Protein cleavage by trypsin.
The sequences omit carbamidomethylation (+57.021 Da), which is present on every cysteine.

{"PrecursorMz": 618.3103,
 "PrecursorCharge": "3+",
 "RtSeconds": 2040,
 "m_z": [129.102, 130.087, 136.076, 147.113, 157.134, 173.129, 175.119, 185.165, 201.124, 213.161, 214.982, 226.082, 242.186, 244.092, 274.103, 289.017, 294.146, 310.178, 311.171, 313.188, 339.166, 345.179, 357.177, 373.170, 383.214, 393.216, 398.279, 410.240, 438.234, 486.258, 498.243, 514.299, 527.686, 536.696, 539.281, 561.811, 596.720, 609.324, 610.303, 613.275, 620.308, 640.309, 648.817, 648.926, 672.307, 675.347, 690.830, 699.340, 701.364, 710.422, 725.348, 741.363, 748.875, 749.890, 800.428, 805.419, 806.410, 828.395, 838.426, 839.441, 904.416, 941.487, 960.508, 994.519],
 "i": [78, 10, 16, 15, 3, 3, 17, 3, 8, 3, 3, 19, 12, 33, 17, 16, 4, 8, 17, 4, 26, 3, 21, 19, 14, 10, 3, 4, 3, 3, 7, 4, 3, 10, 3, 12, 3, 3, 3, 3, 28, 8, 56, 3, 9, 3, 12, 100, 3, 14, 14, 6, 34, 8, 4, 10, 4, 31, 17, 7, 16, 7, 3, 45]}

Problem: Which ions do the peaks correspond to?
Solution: 175.119 y1, 383.214 y3, 498.243 y4, 741.363 y6, 828.395 y7, 941.487 y8, 620.308 y11 2+, 648.817 y12 2+, 699.340 y13 2+, 748.875 y14 2+, 805.419 y15 2+, 244.092 b2, 357.177 b3, 640.309 y12-NH3 2+, 690.830 y13-NH3 2+, 226.082 b2-H2O, 339.166 b3-H2O, 438.234 b4-H2O, 539.281 b5-H2O, 173.129 VT-CO internal, 185.165 LV-CO internal, 201.124 VT internal, 213.161 LV internal

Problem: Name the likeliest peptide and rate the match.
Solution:
#1 ENLVTGPSNISKDDAHR (very high)

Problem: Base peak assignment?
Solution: m/z 699.340 corresponds to y13 2+, i.e. the last 13 residues (TGPSNISKDDAHR), charge 2+.

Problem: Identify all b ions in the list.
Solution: b2 and b3.

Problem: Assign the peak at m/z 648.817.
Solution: The annotation at m/z 648.817 is y12 2+, which stands for the last 12 residues (GPSNISKDDAHR), charge 2+.

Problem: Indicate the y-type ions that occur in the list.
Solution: y1, y3, y4, y6, y7, y8, y11, y12, y13, y14 and y15.